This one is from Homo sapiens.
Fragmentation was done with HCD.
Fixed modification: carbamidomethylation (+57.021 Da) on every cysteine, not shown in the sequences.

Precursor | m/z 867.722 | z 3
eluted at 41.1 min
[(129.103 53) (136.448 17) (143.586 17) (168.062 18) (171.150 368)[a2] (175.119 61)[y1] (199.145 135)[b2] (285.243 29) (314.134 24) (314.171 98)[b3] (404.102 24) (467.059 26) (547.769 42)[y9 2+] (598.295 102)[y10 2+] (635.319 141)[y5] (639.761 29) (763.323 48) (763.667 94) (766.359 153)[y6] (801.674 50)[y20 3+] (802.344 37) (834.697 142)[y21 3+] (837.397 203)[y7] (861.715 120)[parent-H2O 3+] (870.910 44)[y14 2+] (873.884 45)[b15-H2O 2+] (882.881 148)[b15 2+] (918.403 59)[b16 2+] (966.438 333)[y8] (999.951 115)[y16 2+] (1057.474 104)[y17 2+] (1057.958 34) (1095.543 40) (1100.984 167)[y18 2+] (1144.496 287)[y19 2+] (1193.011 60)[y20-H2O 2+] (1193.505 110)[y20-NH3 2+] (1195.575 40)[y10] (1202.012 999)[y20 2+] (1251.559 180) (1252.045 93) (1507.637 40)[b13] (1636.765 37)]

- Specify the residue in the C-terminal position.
  Arginine, written R.

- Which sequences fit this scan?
  VVDSSDEERMEETKEAMSEMLR, probability 0.99